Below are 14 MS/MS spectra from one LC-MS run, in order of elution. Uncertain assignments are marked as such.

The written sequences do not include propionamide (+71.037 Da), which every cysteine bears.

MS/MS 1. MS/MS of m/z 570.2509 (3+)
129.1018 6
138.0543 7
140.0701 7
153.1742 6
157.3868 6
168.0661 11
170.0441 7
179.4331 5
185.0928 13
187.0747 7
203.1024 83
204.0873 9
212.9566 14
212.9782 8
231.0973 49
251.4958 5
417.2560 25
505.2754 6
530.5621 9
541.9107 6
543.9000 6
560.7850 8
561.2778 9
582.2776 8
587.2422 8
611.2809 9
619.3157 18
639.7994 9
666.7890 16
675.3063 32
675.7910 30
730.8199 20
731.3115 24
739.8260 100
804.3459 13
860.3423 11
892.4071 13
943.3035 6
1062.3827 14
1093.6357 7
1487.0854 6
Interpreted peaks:
129.1018	y1-H2O
203.1024	a2
231.0973	b2
417.2560	y3
582.2776	y10^2+
619.3157	y5
666.7890	y12-NH3^2+
675.3063	y12^2+
730.8199	y13-H2O^2+
731.3115	y13-NH3^2+
739.8260	y13^2+
804.3459	y14^2+
892.4071	y8
Proposed peptides:
#1 TEEADRN[+0.9840]GTDSDNRK, 98%
Backbone bonds with an ion: 7 of 14; Observed mass: 1707.731 Da

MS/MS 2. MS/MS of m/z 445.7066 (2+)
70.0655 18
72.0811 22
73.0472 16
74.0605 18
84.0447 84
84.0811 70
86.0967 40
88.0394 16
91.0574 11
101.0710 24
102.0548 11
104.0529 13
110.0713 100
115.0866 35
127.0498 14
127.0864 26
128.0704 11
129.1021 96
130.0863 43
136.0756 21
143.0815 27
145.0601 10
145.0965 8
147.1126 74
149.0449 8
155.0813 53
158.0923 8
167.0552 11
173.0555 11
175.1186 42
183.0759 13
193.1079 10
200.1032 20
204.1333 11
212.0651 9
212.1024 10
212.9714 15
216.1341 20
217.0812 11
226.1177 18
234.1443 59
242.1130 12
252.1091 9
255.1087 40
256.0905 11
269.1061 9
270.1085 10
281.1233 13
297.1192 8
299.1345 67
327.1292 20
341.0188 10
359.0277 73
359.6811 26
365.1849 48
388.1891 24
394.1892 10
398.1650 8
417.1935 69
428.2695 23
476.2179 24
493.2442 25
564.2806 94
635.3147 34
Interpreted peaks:
84.0447	imm(Q-NH3)
84.0811	imm(K-NH3)
88.0394	imm(D)
101.0710	imm(Q)
104.0529	imm(M)
129.1021	y1-H2O
130.0863	y1-NH3
145.0601	a2
147.1126	y1
173.0555	b2
216.1341	y2-H2O
226.1177	int T[-18.0106]AA
234.1443	y2
256.0905	b3
270.1085	int DT[-18.0106]A
299.1345	a4
327.1292	b4
359.6811	y7^2+
365.1849	y3
398.1650	b5
417.1935	y8^2+
476.2179	y4-NH3
493.2442	y4
564.2806	y5
635.3147	y6
Proposed peptides:
#1 GDT[-18.0106]AAQMSK, 85%
Backbone bonds with an ion: 8 of 8; Observed mass: 889.399 Da

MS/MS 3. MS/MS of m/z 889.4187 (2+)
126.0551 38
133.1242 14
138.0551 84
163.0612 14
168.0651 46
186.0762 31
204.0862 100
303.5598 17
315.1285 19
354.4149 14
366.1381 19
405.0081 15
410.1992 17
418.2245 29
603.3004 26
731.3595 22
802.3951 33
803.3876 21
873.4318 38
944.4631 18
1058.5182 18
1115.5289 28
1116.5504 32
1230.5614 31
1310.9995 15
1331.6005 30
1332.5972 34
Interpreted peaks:
315.1285	b4-H2O
418.2245	y3
603.3004	y5
731.3595	y6
802.3951	y7
873.4318	y8
944.4631	y9
1058.5182	y10
1115.5289	y11
1230.5614	y12
1331.6005	y13
1332.5972	y13 iso1
Proposed peptides:
#1 STSGLTN[+0.9840]GNAAAQGQWGR at M+1, 90%
Backbone bonds with an ion: 10 of 17; Observed mass: 1776.823 Da (M+1 peak)

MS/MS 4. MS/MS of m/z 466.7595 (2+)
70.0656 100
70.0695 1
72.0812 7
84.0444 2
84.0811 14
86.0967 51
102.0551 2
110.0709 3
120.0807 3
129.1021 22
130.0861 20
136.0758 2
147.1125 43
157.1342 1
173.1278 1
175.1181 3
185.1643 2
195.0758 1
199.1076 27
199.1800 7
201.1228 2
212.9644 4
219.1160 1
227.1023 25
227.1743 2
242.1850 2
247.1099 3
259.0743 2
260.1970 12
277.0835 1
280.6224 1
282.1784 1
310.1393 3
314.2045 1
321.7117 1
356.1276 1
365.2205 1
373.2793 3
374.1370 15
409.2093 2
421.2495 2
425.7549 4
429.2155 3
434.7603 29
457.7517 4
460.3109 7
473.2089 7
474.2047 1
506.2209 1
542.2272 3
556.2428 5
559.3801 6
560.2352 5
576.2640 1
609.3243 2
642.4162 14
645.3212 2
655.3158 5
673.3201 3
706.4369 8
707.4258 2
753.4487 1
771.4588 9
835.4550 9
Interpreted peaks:
70.0656	imm(P)
72.0812	imm(V)
84.0444	imm(E-H2O)
84.0811	imm(K-NH3)
86.0967	imm(L/I)
102.0551	imm(E)
129.1021	y1-H2O
130.0861	y1-NH3
147.1125	y1
173.1278	int SL-CO
199.1076	a2
199.1800	int LL-CO
201.1228	int SL
219.1160	int M[+15.9949]V-CO
227.1023	b2
227.1743	int LL
242.1850	y2-H2O
247.1099	int M[+15.9949]V
259.0743	int EM[+15.9949]-H2O
260.1970	y2
277.0835	int EM[+15.9949]
310.1393	b3-CH4SO
314.2045	int SLL
356.1276	b3-H2O
373.2793	y3
374.1370	b3
409.2093	b4-CH4SO
434.7603	parent-CH4SO^2+
457.7517	parent-H2O^2+
460.3109	y4
473.2089	b4
542.2272	b5-H2O
559.3801	y5
560.2352	b5
609.3243	b6-CH4SO
642.4162	y6-CH4SO
645.3212	a6
655.3158	b6-H2O
673.3201	b6
771.4588	y7-CH4SO
835.4550	y7
Proposed peptides:
#1 PEM[+15.9949]VSLLK, 99%
Backbone bonds with an ion: 7 of 7; Observed mass: 931.504 Da

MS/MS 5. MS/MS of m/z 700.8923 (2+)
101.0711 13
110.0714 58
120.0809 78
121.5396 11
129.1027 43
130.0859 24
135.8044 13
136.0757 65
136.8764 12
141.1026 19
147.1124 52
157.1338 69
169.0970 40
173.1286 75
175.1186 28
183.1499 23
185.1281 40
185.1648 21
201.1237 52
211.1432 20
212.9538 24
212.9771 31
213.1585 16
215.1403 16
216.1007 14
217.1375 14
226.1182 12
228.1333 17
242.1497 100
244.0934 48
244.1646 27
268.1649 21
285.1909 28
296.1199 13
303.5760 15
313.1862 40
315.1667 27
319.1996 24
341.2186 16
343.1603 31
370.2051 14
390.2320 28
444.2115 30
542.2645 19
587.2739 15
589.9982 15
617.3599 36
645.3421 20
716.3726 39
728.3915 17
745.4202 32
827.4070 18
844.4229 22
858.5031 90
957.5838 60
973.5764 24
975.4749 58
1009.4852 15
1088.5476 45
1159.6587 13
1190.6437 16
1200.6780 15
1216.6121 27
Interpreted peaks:
101.0711	imm(Q)
129.1027	y1-H2O
130.0859	y1-NH3
147.1124	y1
173.1286	a2
201.1237	b2
315.1667	b3
319.1996	y3
341.2186	int VIQ
343.1603	int NEV
390.2320	y4
444.2115	b4
617.3599	y6
728.3915	y7-NH3
745.4202	y7
858.5031	y8
957.5838	y9
1200.6780	y11
Proposed peptides:
#1 SLNEVIQNLAATK, 99%
Backbone bonds with an ion: 9 of 12; Observed mass: 1399.770 Da

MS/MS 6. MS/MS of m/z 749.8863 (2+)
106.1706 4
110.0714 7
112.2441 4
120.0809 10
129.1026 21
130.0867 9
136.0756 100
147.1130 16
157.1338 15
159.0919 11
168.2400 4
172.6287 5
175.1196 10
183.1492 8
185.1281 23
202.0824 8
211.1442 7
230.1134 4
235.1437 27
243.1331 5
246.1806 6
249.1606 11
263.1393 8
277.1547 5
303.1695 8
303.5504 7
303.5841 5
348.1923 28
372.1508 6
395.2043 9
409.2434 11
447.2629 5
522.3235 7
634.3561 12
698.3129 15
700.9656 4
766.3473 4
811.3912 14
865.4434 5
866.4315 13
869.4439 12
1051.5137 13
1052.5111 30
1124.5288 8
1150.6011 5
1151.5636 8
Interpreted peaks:
129.1026	y1-H2O
130.0867	y1-NH3
136.0756	imm(Y)
147.1130	y1
157.1338	a2
159.0919	imm(W)
185.1281	b2
235.1437	int YV-CO
246.1806	y2
249.1606	int IY-CO
263.1393	int YV
277.1547	int IY
348.1923	b3
409.2434	y3
447.2629	b4
522.3235	y4
866.4315	y7
1052.5111	y8
1151.5636	y9
Proposed peptides:
#1 LAYVWN[+0.9840]NDIYVK, 35%
#2 LAYVWNN[+0.9840]DIYVK, 30%
#3 LAYVWNNDIYVK at M+1, 30%
Observed mass: 1497.758 Da

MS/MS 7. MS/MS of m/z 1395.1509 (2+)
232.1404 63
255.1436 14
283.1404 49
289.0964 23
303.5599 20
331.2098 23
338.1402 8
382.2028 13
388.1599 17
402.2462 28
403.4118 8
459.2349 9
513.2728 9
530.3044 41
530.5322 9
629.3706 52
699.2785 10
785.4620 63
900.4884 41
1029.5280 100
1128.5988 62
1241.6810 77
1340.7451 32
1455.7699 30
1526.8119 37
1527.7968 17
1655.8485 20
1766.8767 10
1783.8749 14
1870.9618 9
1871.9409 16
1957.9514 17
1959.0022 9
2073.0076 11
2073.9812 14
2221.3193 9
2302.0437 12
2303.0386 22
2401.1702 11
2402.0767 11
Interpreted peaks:
232.1404	y2
289.0964	b3
331.2098	y3
388.1599	b4
402.2462	y4
513.2728	y5-NH3
530.3044	y5
629.3706	y6
699.2785	b7-NH3
785.4620	y8
900.4884	y9
1029.5280	y10
1128.5988	y11
1241.6810	y12
1340.7451	y13
1455.7699	y14
1526.8119	y15
1655.8485	y16
1766.8767	y17-NH3
1870.9618	y18
1957.9514	y19
2073.0076	y20
2302.0437	y22
2303.0386	y22 iso1
2401.1702	y23
Proposed peptides:
#1 GGCVVNDDSSQEADVLVEDGVVQAVGR at M+1, 50%
#2 GGCVVN[+0.9840]DDSSQEADVLVEDGVVQAVGR, 30%
#3 GGCVVNDDSSQ[+0.9840]EADVLVEDGVVQAVGR, 10%
Observed mass: 2788.287 Da (M+1 peak)

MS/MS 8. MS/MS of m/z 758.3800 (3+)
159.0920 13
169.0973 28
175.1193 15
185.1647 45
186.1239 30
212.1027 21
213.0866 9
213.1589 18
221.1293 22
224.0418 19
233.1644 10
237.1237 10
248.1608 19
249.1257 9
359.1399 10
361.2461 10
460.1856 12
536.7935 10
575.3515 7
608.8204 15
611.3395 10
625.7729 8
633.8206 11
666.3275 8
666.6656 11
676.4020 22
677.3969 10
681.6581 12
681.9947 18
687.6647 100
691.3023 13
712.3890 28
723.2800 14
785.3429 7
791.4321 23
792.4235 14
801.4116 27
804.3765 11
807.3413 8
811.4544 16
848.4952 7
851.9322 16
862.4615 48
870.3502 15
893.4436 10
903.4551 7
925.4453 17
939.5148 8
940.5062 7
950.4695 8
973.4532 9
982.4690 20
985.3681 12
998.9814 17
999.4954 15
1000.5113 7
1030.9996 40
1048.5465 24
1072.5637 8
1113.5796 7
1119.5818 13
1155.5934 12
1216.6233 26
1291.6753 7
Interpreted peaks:
185.1647	a2
213.1589	b2
248.1608	y2
359.1399	int PNM[+15.9949]
361.2461	y3
460.1856	int PNM[+15.9949]T
611.3395	y5
687.6647	y18^3+
712.3890	y6
801.4116	y14^2+
811.4544	y7
851.9322	y15^2+
893.4436	y16-CH4SO^2+
925.4453	y16^2+
939.5148	y8
950.4695	y17-CH4SO^2+
973.4532	y17-H2O^2+
982.4690	y17^2+
1030.9996	y18^2+
1155.5934	y10
Proposed peptides:
#1 LVPNM[+15.9949]TPEVVSEQVTSYLTK, carrying a sodium ion in place of a proton (+21.982 Da) at an undetermined site, 90%
Observed mass: 2272.118 Da

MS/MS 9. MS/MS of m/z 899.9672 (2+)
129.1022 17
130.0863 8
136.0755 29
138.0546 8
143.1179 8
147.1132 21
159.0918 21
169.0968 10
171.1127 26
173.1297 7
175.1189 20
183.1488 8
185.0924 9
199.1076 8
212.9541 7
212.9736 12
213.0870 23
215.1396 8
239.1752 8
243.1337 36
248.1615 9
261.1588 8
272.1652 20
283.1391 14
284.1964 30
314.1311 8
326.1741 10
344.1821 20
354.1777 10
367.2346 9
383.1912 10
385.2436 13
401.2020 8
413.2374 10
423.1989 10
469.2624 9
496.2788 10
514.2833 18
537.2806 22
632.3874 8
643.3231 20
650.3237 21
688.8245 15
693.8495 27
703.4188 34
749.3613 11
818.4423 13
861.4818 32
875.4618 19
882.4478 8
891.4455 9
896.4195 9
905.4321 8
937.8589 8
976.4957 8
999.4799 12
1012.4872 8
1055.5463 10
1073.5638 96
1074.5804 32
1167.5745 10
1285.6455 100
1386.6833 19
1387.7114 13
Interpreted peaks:
129.1022	y1-H2O
130.0863	y1-NH3
143.1179	a2
147.1132	y1
171.1127	b2
185.0924	int PD-CO
199.1076	int TP
213.0870	int PD
215.1396	int LE-CO
243.1337	int LE
284.1964	b3
344.1821	int LET
385.2436	a4
413.2374	b4
496.2788	b5-H2O
514.2833	b5
537.2806	y10^2+
632.3874	y5
643.3231	y12^2+
693.8495	y13^2+
703.4188	y6
749.3613	y14-H2O^2+
818.4423	y7
875.4618	y8
891.4455	parent-NH3^2+
976.4957	y9
1055.5463	y10-H2O
1073.5638	y10
1167.5745	b12
1285.6455	y12
1386.6833	y13
Proposed peptides:
#1 GLLETPDPTGN[+0.9840]ALMQLK, 98%
Backbone bonds with an ion: 11 of 16; Observed mass: 1797.920 Da

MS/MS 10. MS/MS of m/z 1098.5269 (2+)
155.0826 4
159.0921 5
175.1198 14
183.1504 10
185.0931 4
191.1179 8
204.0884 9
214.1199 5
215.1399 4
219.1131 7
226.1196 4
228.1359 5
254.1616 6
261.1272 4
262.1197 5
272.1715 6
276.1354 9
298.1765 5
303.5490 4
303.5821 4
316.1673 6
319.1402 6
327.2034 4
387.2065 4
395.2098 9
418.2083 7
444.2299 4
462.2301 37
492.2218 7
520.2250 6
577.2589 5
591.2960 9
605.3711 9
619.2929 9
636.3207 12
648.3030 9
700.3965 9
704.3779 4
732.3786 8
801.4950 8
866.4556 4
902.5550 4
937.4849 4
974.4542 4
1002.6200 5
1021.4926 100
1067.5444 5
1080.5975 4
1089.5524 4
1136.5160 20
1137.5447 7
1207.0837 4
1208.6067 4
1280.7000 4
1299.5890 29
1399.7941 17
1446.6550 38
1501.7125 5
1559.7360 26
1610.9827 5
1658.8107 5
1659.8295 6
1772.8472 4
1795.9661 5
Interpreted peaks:
175.1198	y1
191.1179	a2
214.1199	int NV
219.1131	b2
262.1197	int FN
276.1354	b3
319.1402	int GFN
327.2034	int NVL
418.2083	int GFNV
462.2301	y4
520.2250	b5-NH3
577.2589	y5
619.2929	b6-NH3
636.3207	b6
648.3030	y6
732.3786	b7-NH3
1021.4926	y9
1136.5160	y10
1299.5890	y11
1446.6550	y12
1559.7360	y13
1658.8107	y14
1772.8472	y15
Proposed peptides:
#1 AFGFNVLFYDPYLADGTER at M+1, 99%
Backbone bonds with an ion: 13 of 18; Observed mass: 2195.039 Da (M+1 peak)

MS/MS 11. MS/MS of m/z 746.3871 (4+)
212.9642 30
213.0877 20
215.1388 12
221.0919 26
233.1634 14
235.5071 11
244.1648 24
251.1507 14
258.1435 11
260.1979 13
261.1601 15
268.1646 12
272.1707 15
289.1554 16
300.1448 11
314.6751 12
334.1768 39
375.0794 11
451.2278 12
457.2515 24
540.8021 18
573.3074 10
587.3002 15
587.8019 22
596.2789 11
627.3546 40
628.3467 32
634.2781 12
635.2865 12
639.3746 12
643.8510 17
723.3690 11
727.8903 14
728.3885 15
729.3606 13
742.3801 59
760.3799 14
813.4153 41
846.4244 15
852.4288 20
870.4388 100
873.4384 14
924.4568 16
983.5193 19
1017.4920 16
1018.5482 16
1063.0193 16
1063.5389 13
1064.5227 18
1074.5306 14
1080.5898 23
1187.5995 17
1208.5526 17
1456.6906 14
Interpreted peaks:
213.0877	int PD
221.0919	b2
268.1646	int LGP
272.1707	y2
334.1768	b3
457.2515	y4
540.8021	y11^2+
627.3546	y6
723.3690	y15-NH3^2+
742.3801	y7
813.4153	y8
870.4388	y9
983.5193	y10
1063.5389	y11-NH3
1080.5898	y11
Proposed peptides:
#1 GYILEVYGVHFELPDLGPIGAN[+0.9840]GLANPR, 90%
Backbone bonds with an ion: 10 of 27; Observed mass: 2981.519 Da

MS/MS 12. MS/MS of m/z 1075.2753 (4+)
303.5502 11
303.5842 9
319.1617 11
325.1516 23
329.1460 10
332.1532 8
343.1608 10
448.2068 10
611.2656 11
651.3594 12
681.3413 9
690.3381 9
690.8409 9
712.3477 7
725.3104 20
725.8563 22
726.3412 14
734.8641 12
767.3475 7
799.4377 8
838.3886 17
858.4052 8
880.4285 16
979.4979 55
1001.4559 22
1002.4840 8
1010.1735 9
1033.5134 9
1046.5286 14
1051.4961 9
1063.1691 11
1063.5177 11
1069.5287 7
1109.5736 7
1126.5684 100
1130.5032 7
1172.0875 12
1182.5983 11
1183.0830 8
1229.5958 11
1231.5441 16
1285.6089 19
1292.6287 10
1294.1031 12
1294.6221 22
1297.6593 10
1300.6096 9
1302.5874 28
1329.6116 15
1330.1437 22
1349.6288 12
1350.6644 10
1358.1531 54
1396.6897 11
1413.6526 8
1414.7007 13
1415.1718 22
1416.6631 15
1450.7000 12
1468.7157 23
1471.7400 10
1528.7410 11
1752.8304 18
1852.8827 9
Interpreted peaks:
319.1617	y3
329.1460	b3
343.1608	int PSSA
448.2068	y4
611.2656	y5
651.3594	int PFHGIV
690.3381	b13-H2O^2+
690.8409	b13-NH3^2+
725.3104	y6
725.8563	b14-H2O^2+
726.3412	b14-NH3^2+
734.8641	b14^2+
767.3475	b7
838.3886	y7
880.4285	b8
979.4979	b9
1001.4559	y8
1033.5134	y18^2+
1126.5684	b10
1130.5032	y9
1172.0875	y20^2+
1229.5958	y21^2+
1231.5441	y10
1285.6089	y22-NH3^2+
1292.6287	b12-H2O
1294.1031	y22^2+
1302.5874	y11
1329.6116	y23^2+
1349.6288	y24-NH3^2+
1358.1531	y24^2+
1414.7007	y25^2+
1450.7000	b14-H2O
1468.7157	b14
1528.7410	y13
1752.8304	y15
Proposed peptides:
#1 DNVPFHGIVFPSSALGAEDNYTLVSHLIATEYLNYEDGK at M+2, 99%
Backbone bonds with an ion: 23 of 38; Observed mass: 4297.072 Da (M+2 peak)

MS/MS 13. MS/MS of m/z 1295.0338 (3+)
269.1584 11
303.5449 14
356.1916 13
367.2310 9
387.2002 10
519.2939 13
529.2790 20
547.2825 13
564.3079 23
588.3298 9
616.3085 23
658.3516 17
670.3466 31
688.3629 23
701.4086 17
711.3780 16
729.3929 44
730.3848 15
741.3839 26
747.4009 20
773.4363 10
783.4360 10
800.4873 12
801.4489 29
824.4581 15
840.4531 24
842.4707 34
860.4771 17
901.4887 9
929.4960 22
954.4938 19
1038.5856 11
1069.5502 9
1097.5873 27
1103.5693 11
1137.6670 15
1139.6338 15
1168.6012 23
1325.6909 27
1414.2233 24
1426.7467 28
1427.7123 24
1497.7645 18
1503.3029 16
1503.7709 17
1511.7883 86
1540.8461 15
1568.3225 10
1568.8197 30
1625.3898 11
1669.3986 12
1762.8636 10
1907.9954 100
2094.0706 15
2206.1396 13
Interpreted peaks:
367.2310	int IPVG
529.2790	b6-H2O
547.2825	b6
588.3298	y5
616.3085	b7-H2O
701.4086	y6
729.3929	b8-H2O
747.4009	b8
800.4873	y7
842.4707	b9-H2O
860.4771	b9
954.4938	y17^2+
1038.5856	b11-H2O
1137.6670	y10
1497.7645	y13
1503.3029	y28-NH3^2+
1511.7883	y28^2+
1568.3225	y29^2+
1568.8197	y29^2+ iso1
1907.9954	y17
2094.0706	y19
Proposed peptides:
#1 ALGTGFSIIPVGGTYLIQSVPAELNMDHTVVLQLAEK at M+1, 85%
Backbone bonds with an ion: 10 of 36; Observed mass: 3882.080 Da (M+1 peak)

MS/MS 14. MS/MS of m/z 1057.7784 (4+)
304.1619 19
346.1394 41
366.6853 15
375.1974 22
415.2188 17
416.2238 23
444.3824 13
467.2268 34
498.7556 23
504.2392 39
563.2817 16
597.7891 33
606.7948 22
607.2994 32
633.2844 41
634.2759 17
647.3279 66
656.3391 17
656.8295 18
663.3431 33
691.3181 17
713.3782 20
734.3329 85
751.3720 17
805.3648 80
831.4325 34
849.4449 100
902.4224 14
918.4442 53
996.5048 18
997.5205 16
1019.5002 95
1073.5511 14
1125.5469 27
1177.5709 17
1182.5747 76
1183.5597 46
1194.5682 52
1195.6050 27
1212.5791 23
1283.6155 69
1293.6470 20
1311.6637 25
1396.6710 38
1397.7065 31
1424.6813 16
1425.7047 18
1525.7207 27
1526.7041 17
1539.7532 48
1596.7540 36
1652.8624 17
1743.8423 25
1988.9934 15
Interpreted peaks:
304.1619	y2
366.6853	b7-H2O^2+
375.1974	y3
415.2188	int SVID
416.2238	b8-H2O^2+
467.2268	b4
498.7556	b9^2+
504.2392	y4
563.2817	b10^2+
597.7891	b11-H2O^2+
606.7948	b11^2+
607.2994	b11^2+ iso1
633.2844	y5
647.3279	b12-H2O^2+
656.3391	b12^2+
663.3431	b6
734.3329	y6
805.3648	y7
831.4325	b8-H2O
849.4449	b8
918.4442	y8
996.5048	b9
1019.5002	y9
1125.5469	b10
1182.5747	y10
1194.5682	b11-H2O
1212.5791	b11
1283.6155	y11
1293.6470	b12-H2O
1311.6637	b12
1396.6710	y12
1525.7207	y13
1539.7532	b14
1596.7540	y14
1652.8624	b15
1743.8423	y15
Proposed peptides:
#1 HTDLPVSVFESVIDIINGEATMLFAELTYTLATEEAER at M+3, 50%
#2 HTDLPVSVFESVIDIIN[+0.9840]GEATMLFAELTYTLATEEAER at M+2, 50%
The extra dalton could be deamidation or an isotope peak.
Observed mass: 4227.084 Da (M+3 peak)

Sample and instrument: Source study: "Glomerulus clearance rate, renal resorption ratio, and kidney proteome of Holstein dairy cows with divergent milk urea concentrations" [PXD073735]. The sample originates from Bos taurus. Sample conditions: strain: German Holstein; material: kidney cortex and medulla; medium: total mixed ration, 15% crude protein. Digestion: trypsin. Measured on Q Exactive HF.